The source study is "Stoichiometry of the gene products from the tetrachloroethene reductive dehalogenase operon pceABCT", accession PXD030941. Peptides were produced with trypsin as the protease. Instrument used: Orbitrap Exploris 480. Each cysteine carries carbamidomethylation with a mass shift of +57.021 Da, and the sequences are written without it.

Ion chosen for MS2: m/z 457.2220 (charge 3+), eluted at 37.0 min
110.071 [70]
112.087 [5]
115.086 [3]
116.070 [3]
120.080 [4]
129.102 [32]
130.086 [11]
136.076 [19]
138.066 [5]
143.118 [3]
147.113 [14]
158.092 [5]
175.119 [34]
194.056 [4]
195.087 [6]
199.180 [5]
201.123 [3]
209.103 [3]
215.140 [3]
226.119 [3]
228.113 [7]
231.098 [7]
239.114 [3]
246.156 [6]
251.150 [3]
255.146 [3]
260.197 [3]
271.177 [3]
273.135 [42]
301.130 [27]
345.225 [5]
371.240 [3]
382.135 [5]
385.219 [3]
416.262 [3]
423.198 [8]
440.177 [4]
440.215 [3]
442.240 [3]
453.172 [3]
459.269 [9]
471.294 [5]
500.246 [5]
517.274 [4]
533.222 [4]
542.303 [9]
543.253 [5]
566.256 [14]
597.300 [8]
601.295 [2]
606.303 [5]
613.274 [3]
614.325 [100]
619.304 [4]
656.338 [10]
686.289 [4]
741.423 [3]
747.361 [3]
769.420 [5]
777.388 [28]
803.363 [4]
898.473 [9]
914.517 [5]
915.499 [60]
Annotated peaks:
175.12: y(1)
246.16: y(2)
345.23: y(3)
459.27: y(4)
606.30: y(5)
226.12: b(4)++
566.26: b(5)
158.09: y(1)-NH3
442.24: y(4)-NH3
542.30: y(5)-CH4SO
382.14: internal-HED
453.17: internal-AHED
110.07: imm H
112.09: imm R-NH3
Peptide matches:
* LAHEDPTM[Oxidation]NVAR, probability 0.99
Modifications: oxidation on M8
Calculated mass: 1368.6456 Da
Precursor mass error: -1.0 ppm
Neutral mass: 1368.644 Da
Cleavage: one end was not made by the enzyme